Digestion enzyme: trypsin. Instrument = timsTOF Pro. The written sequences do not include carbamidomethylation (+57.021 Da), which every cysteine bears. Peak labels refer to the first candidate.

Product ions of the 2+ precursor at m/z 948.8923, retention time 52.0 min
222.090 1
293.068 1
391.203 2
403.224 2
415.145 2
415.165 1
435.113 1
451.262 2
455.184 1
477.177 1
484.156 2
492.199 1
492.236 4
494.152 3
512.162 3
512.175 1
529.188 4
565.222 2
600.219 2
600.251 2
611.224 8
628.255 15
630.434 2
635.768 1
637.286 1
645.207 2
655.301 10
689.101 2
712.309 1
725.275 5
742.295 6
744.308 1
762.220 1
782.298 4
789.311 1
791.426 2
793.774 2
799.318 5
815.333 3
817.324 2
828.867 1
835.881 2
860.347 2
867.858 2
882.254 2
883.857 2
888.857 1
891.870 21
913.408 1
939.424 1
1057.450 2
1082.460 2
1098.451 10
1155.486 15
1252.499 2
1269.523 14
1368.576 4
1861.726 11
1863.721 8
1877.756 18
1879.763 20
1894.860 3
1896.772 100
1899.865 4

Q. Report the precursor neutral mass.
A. 1895.770 Da, which is the difference m/z − 1.00728 multiplied by 2.

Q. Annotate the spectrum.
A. 415.145 is int. PDSD | 492.236 is y4 | 512.162 is b5-NH3 | 529.188 is b5 | 611.224 is b6-NH3 | 628.255 is b6 | 637.286 is y5-H2O | 655.301 is y5 | 725.275 is b7-NH3 | 742.295 is b7 | 782.298 is b8-NH3 | 799.318 is b8 | 815.333 is y6 | 891.870 is y15++ | 1082.460 is b10 | 1098.451 is y8 | 1155.486 is y9 | 1252.499 is y10-NH3 | 1269.523 is y10 | 1368.576 is y11 | 1896.772 is precursor

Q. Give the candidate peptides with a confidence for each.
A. NPDSDVNGPWCYTTDR [99%]

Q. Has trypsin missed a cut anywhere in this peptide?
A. None present.

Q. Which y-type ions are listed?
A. y4, y5, y6, y8, y9, y10, y11 and y15.

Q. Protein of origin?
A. Plasminogen (LOC113120498, A0A6P6RM09, Carassius auratus), residues 532 to 547 (other genes whose proteins hold it: 6).

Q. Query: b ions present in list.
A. b5, b6, b7, b8 and b10.